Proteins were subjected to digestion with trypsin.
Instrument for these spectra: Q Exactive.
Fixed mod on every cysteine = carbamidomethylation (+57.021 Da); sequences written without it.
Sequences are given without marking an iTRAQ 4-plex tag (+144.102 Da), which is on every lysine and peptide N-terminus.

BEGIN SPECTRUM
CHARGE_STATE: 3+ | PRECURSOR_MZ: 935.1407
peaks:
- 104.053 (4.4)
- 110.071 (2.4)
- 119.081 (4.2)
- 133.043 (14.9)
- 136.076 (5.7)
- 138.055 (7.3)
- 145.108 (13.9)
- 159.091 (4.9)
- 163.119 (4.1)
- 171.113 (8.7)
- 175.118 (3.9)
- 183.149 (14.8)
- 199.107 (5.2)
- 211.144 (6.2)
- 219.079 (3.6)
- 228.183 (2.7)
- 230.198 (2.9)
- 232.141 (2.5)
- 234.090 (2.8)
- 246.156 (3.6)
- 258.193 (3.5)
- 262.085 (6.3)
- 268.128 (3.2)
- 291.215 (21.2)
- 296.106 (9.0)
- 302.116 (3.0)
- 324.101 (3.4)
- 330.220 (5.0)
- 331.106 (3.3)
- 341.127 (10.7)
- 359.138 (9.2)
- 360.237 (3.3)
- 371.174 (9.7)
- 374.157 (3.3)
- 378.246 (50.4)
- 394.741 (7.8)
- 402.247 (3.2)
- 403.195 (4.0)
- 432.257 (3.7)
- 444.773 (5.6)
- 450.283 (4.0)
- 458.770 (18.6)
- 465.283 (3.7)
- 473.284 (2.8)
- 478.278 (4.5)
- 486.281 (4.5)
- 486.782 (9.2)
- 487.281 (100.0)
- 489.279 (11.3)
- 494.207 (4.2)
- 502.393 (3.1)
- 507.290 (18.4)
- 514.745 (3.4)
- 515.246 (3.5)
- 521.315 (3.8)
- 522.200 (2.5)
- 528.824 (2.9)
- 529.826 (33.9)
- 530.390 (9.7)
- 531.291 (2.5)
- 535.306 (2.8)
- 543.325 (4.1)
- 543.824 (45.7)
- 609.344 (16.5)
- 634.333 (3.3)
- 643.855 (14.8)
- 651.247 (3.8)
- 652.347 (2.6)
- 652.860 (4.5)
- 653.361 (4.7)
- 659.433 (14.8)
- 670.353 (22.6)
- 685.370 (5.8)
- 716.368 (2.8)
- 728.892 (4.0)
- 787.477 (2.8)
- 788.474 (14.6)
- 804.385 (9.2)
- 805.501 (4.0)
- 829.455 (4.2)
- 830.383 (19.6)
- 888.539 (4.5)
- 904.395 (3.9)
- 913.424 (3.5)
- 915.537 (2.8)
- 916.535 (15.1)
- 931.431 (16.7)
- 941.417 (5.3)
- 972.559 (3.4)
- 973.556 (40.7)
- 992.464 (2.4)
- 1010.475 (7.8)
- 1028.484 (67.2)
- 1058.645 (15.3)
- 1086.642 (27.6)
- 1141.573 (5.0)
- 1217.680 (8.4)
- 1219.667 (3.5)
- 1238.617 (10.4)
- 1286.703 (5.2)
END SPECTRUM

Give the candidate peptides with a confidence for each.
IKEEQGLMSTCPLPTCYESK
P(correct): 99%

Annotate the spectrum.
104.053 immonium M
133.043 immonium C(cam)
136.076 immonium Y
145.108 cleaved tag
171.113 internal GL
183.149 internal PL-28
199.107 internal PT
211.144 internal PL
219.079 internal MS
230.198 a1
234.090 internal TC-28
258.193 b1
262.085 internal TC
291.215 y1
296.106 internal CY-28
324.101 internal CY
330.220 b3^2
341.127 internal TCP-18
359.138 internal TCP
360.237 y2-18
371.174 internal CPL
378.246 y2
394.741 b4^2
402.247 internal KE
458.770 b5^2
478.278 b6-18^2
487.281 b6^2
489.279 y3-18
502.393 a2
507.290 y3
514.745 y7^2
515.246 y7^2 iso1
522.200 internal PTCY
530.390 b2
531.291 internal KEE
535.306 b7-17^2
543.824 b7^2
609.344 b8^2
643.855 b9-18^2
651.247 internal PTCYE
652.347 y4-18
652.860 b9^2
653.361 b9^2 iso1
659.433 b3
670.353 y4
788.474 b4
830.383 y5
888.539 a5
913.424 y6-18
916.535 b5
931.431 y6
973.556 b6
1010.475 y7-18
1028.484 y7
1058.645 a7
1086.642 b7
1141.573 y8
1217.680 b8
1238.617 y9
1286.703 b9-18

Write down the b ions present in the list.
b1, b2, b3, b4, b5, b6, b7, b8 and b9.

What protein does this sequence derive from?
Sperm-associated microtubule inner protein 4 (Spmip4, Q9D5Y0), residues 398 to 417.